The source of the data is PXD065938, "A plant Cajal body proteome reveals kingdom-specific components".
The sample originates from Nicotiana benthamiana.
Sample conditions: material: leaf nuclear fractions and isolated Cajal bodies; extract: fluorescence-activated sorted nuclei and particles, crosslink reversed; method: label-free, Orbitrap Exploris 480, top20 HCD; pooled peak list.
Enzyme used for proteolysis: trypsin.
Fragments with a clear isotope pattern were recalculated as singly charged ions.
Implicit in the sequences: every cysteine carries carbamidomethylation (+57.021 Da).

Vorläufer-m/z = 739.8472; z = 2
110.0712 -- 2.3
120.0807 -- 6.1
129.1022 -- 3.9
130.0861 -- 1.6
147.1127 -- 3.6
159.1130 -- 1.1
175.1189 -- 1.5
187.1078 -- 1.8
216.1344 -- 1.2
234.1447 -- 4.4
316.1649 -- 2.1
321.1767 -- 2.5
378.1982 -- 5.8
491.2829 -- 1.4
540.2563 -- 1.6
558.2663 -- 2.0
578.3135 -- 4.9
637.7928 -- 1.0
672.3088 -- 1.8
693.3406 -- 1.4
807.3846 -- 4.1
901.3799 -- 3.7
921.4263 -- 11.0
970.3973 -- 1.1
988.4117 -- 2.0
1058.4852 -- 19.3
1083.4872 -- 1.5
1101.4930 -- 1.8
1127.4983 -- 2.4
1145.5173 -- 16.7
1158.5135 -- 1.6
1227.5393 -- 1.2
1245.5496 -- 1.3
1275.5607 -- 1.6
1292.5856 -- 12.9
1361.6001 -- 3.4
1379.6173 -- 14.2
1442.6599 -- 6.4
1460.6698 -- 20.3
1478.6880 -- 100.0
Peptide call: VSFSHNNDSLGSSK 0.99
Elemental formula: C61H95N19O24 | Calculated mass: 1477.6797 Da | Backbone bonds with an ion: 13 of 13
Fragment assignments: {"147.1127": "y1", "234.1447": "y2", "321.1767": "y3", "378.1982": "y4", "491.2829": "y5", "578.3135": "y6", "693.3406": "y7", "807.3846": "y8", "921.4263": "y9", "1058.4852": "y10", "1145.5173": "y11", "1292.5856": "y12", "1379.6173": "y13", "187.1078": "b2", "558.2663": "b5", "672.3088": "b6", "901.3799": "b8", "988.4117": "b9", "1101.4930": "b10", "1158.5135": "b11", "1245.5496": "b12", "129.1022": "y1-H2O", "130.0861": "y1-NH3", "216.1344": "y2-H2O", "1127.4983": "y11-H2O", "1275.5607": "y12-NH3", "637.7928": "y12-H2O^2", "1361.6001": "y13-H2O", "316.1649": "b3-H2O", "540.2563": "b5-H2O", "970.3973": "b9-H2O", "1083.4872": "b10-H2O", "1227.5393": "b12-H2O", "159.1130": "a2", "1478.6880": "parent", "110.0712": "imm. H", "120.0807": "imm. F"}